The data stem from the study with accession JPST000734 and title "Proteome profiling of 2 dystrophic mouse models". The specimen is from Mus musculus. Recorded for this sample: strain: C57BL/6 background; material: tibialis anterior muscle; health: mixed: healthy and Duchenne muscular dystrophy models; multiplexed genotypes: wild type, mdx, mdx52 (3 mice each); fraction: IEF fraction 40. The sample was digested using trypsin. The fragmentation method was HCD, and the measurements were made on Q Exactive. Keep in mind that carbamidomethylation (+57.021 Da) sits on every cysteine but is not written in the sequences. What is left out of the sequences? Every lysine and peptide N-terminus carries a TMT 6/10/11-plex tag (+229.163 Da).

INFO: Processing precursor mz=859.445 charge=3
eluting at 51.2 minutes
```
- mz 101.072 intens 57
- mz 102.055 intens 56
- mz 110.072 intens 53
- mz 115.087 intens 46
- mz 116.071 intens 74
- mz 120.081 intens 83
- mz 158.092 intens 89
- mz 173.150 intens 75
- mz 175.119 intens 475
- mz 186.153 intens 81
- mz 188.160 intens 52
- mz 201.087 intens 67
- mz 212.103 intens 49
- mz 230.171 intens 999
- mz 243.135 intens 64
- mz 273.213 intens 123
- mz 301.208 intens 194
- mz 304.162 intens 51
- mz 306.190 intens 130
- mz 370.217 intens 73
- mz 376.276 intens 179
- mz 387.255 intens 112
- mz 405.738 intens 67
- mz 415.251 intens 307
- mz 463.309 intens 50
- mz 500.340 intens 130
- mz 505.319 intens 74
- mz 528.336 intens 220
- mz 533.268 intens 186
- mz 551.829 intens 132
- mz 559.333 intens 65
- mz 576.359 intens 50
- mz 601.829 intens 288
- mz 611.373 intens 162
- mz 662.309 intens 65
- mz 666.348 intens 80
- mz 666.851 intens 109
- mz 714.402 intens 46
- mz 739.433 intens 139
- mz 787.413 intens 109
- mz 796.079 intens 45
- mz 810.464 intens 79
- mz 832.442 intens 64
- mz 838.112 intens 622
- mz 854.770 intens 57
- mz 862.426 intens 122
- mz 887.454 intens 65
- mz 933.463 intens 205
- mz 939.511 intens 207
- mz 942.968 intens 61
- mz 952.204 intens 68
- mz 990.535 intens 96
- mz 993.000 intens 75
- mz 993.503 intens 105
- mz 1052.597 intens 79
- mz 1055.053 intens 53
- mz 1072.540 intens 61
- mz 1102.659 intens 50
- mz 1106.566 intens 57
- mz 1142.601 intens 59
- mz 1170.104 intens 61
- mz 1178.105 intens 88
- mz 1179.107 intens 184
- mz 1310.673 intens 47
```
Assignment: ANLM(+15.99)QAEIEELRASLEQTER 99%
Molecular formula: C104[13C]4H183N30[15N]O39S; Monoisotopic mass: 2575.3115 Da; Backbone bonds with an ion: 13 of 19
Fragment assignments: Q immonium (101.072); E immonium (102.055); y1-NH3 (158.092); y1 (175.119); intact tag (230.171); a1 (273.213); b1 (301.208); y2 (304.162); a2 (387.255); b2 (415.251); a3 (500.340); b3 (528.336); y4 (533.268); y10^2+ (601.829); b4-CH4SO (611.373); y5 (662.309); y11^2+ (666.348); y11^2+ isotope (666.851); b5-CH4SO (739.433); y13^2+ (787.413); b6-CH4SO (810.464); prec-CH4SO^3+ (838.112); y7 (862.426); y15^2+ (887.454); y8 (933.463); b7-CH4SO (939.511); y16-NH3^2+ (942.968); b8-CH4SO (1052.597); y9-NH3 (1072.540); b10-CH4SO (1310.673)